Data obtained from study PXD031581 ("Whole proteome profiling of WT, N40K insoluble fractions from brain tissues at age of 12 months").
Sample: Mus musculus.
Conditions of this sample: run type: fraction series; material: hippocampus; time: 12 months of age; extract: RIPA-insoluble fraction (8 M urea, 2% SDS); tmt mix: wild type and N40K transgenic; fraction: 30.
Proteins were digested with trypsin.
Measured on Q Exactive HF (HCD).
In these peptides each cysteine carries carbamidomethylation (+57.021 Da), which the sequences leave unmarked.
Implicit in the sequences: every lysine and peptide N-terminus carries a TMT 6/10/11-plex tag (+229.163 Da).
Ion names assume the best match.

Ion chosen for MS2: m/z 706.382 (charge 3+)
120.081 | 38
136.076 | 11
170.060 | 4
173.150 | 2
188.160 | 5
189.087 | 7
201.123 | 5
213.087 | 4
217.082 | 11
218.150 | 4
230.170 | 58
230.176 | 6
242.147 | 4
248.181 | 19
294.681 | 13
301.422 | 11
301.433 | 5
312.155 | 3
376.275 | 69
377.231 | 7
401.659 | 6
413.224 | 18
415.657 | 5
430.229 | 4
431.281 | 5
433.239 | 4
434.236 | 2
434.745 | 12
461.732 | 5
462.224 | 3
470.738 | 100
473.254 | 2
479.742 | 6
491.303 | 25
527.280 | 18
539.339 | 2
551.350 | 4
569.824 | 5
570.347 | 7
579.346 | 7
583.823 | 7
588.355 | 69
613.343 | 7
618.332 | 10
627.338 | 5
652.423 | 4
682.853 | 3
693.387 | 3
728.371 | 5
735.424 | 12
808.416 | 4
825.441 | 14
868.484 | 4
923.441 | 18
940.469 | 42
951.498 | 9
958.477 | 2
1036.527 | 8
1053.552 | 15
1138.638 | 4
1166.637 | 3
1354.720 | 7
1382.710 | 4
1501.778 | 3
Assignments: no assignments
Candidate peptides: unknown
Measured neutral mass: 2116.124 Da